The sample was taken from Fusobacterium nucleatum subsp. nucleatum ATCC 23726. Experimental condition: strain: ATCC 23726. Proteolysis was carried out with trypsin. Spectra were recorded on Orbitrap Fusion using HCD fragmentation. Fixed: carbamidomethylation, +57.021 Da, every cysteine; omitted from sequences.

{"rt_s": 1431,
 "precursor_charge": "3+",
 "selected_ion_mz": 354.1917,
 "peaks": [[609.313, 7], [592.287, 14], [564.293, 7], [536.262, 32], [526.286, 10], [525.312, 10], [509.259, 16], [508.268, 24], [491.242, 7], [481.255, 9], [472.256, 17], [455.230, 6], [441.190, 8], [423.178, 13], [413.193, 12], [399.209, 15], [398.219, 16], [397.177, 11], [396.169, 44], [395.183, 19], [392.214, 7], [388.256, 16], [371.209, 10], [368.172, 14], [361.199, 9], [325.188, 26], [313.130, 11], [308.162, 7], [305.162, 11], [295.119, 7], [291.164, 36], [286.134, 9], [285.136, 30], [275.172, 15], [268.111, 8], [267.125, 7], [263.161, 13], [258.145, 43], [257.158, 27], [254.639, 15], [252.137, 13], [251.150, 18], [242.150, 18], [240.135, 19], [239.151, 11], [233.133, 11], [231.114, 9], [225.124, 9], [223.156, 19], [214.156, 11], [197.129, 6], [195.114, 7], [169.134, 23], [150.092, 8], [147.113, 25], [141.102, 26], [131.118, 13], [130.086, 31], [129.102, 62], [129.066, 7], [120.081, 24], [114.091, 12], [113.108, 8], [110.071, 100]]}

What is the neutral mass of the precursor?
Neutral mass: 1059.553 Da; formula: (m/z − 1.00728) × 3.

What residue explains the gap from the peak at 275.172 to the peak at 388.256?
Gap of 113.084 observed, consistent with residue mass 113.084 for leucine or isoleucine (L/I).

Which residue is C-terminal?
Lysine (K).

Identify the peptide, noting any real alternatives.
1) M[+15.9949]LQFHIQK, 0.98

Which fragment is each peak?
{"H immonium": 110.071, "F immonium": 120.081, "y1-18": 129.102, "y1-17": 130.086, "y1": 147.113, "b2-64": 197.129, "a2": 233.133, "y2-17": 258.145, "y4^2+": 263.161, "y2": 275.172, "b3-64": 325.188, "y3": 388.256, "y6-17^2+": 392.214, "internal FHI": 398.219, "internal QFH": 413.193, "b4-64": 472.256, "y4": 525.312, "b5-64": 609.313}

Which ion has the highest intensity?
m/z 110.071 = H immonium; the immonium ion of histidine.

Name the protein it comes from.
Glucose-1-phosphate adenylyltransferase (glgC, Q8RF63), residues 141 to 148.

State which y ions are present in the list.
y1, y2, y3 and y4.

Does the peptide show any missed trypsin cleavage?
Missed cleavages: none.